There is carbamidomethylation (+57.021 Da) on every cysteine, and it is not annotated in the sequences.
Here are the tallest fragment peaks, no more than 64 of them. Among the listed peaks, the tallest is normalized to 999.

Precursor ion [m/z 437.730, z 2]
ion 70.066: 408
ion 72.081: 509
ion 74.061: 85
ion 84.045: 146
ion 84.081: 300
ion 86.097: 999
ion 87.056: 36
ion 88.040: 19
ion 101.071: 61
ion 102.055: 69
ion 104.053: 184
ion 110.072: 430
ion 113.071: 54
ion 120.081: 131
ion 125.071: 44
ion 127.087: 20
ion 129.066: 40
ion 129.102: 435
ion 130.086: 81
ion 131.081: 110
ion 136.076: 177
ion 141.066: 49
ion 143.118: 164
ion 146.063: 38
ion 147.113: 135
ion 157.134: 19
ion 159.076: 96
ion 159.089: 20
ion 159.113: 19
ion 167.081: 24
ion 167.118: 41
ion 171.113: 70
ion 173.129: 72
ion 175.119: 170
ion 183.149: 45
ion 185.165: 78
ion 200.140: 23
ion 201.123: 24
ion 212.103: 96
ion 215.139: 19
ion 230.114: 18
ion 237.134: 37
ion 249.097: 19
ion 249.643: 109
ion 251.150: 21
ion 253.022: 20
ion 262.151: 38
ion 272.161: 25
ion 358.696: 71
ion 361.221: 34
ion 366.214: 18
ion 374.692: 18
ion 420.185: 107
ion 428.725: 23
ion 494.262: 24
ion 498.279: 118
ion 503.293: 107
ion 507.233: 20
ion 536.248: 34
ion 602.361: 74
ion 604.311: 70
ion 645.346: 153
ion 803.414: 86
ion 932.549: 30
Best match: ASAFHVSR
Certainty: 0.99
Molecular formula: C38H59N13O11 | Backbone bonds with an ion: 7 of 7 | From protein: Trifunctional enzyme subunit beta, mitochondrial (NEMVEDRAFT_v1g120584, A7SJI9) | Position in protein: 193-200 | Precursor neutral mass: 873.445 Da | Order not fixed by the main ion series: none
Peak annotations:
imm(V)	72.08
imm(H)	110.07
imm(F)	120.08
a2	131.08
b2-H2O	141.07
b2	159.08
y1	175.12
b3-H2O	212.10
b3	230.11
y4++	249.64
y2	262.15
y6++	358.70
y3	361.22
prec-H2O++	428.73
y4	498.28
y5	645.35
y7	803.41

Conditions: Material from Nematostella vectensis was analysed. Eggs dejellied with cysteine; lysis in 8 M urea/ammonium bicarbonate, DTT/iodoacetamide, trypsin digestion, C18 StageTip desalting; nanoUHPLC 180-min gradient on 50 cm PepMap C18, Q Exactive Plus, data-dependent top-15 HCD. Cleavage enzyme: trypsin. Where isotope peaks gave a fragment's charge, it was converted to its singly charged m/z.